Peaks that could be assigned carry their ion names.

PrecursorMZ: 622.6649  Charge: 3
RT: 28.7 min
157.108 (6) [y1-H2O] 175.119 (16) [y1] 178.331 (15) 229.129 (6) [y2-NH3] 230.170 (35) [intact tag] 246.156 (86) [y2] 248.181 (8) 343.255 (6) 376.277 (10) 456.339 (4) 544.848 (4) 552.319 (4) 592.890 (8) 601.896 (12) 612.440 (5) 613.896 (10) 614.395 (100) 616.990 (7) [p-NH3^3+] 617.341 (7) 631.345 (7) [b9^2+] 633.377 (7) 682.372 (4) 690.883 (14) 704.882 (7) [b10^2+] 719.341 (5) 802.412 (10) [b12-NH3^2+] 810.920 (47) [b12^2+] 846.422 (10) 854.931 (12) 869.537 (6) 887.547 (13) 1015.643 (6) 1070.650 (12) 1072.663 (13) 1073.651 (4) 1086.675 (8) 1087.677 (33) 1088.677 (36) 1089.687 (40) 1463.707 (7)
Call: RQQEGFK(tmt)GTFPDAR, 90%
Modifications: a TMT 6/10/11-plex tag on K7; Calculated monoisotopic mass: 1864.9747 Da; Precursor mass error: -1.0 ppm; Backbone bonds with an ion: 4 of 13; Taxon: Homo sapiens; Residues the ladder does not order: R1-T9, P11-D12

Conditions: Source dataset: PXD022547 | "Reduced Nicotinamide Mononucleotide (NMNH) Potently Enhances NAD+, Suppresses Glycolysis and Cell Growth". The sample material stems from Homo sapiens. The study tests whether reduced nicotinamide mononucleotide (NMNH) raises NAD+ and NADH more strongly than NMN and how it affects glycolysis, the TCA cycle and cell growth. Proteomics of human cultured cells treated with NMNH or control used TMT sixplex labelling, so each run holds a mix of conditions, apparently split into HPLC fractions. Recorded for this sample: material: cultured cells. Peptides were generated by digestion with trypsin. Measured on Orbitrap Fusion Lumos (HCD).